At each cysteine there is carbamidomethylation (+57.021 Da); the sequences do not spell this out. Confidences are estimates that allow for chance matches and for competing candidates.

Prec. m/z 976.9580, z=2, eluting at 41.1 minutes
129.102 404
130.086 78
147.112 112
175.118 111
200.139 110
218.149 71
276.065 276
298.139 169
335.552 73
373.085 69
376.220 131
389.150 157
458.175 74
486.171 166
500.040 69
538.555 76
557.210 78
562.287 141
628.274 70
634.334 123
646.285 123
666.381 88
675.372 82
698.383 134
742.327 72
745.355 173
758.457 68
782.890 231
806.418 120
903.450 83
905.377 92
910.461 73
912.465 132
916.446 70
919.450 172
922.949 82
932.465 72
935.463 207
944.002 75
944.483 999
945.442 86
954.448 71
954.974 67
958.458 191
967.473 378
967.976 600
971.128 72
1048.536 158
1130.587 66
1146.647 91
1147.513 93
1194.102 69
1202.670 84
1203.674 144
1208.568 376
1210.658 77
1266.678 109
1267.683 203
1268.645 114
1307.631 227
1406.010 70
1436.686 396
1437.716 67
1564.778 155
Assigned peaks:
147.112 y1
218.149 y2
376.220 y4
562.287 y6
675.372 y7
806.418 y8
935.463 y9
1048.536 y10
1208.568 y11
1307.631 y12
1436.686 y13
1564.778 y14
782.890 y14(2+)
919.450 y16(2+)
276.065 b2
389.150 b3
646.285 b5
745.355 b6
905.377 b7
1147.513 b9
129.102 y1-H2O
130.086 y1-NH3
200.139 y2-H2O
628.274 b5-H2O
Interpretation: DCIKEVCLEMLGESAAK
P(correct): 99%
Could also be: none close
Modified residues: only the fixed ones
Formula: C80H137N21O29S3
Theoretical neutral mass: 1951.9053 Da
Error: -2.0 ppm
Share of listed intensity explained: 43%
Backbone bonds with an ion: 14 of 16

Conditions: Sample conditions: run type: standard. Fragmentation type: HCD. The sample consists of synthetic peptides.